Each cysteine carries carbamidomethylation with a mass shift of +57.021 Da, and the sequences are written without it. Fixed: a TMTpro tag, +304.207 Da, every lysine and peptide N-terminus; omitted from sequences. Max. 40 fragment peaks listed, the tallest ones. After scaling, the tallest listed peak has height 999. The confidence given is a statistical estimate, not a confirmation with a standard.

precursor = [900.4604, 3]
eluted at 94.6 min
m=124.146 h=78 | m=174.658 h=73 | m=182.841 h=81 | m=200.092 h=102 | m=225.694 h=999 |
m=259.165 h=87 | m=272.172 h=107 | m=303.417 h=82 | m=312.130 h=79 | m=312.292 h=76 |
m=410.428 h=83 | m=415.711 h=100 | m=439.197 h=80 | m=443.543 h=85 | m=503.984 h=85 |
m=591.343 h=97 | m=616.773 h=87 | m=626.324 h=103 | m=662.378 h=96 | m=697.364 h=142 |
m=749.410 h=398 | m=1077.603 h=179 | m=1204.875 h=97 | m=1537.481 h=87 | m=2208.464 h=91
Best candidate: ANTASPCNSTVNTPIAVAPQEPR
Match confidence: 90%
PTMs: only the fixed ones
Formula: C107[13C]7H188N32[15N]2O39S
Matched intensity: 31%
Bonds covered: 7 of 22
Protein match: La ribonucleoprotein 4 (Larp4, A0A8I6ABX4)
Order not fixed by the main ion series: A1-T3, P6-T13, P14-V17, P19-E21, P22-R23
What each peak is: y2 at 272.17, b3 at 591.34, y5 at 626.32, b4 at 662.38, y6 at 697.36, b5 at 749.41, y10 at 1077.60

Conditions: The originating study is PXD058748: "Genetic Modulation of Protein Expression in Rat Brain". Sample: Rattus norvegicus. The sample: material: whole brain. The digest was prepared with trypsin. These are HCD spectra acquired on Orbitrap Fusion.